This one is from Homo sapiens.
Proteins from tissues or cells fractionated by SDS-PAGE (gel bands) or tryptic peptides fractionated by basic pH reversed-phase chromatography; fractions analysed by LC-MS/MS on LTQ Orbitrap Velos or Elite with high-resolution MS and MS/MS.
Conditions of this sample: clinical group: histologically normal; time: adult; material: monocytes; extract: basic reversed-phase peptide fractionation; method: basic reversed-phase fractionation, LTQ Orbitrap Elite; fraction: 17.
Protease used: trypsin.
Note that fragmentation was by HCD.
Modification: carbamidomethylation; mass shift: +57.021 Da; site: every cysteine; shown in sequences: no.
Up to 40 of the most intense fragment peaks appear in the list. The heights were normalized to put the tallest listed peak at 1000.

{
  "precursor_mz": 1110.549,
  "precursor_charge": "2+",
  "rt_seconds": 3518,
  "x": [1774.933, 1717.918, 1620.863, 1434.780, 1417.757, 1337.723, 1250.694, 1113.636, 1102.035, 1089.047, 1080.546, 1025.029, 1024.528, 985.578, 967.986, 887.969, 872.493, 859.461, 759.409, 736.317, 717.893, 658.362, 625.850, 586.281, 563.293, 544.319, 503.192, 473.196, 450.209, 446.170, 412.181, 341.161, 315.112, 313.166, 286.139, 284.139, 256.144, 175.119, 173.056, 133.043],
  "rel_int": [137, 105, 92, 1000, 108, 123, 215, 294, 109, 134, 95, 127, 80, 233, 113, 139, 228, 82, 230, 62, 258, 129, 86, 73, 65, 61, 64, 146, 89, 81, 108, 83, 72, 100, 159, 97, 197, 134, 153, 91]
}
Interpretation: (carb)-ELCGPWPSHQLLTNQLQR
Assignment confidence: near certain
PTMs: carbamylation on the N-terminus; Calculated monoisotopic mass: 2219.0906 Da; Protein: THO complex subunit 5 (THOC5, Q13769); Residues: 611-628
Peak identities:
133.043  immonium C(cam)
173.056  b1
175.119  y1
256.144  internal-PW-28
284.139  internal-PW
286.139  b2
315.112  internal-CGP
341.161  internal-GPW
446.170  b3
450.209  internal-PSHQ
503.192  b4
544.319  y4
563.293  internal-PSHQL
625.850  y10(2+)
658.362  y5
717.893  y12(2+)
759.409  y6
859.461  y14(2+)
872.493  y7
887.969  y15(2+)
967.986  y16(2+)
985.578  y8
1024.528  y17(2+)
1025.029  y17(2+)+i
1102.035  prec-17(2+)
1113.636  y9
1250.694  y10
1337.723  y11
1417.757  y12-17
1434.780  y12
1620.863  y13
1717.918  y14
1774.933  y15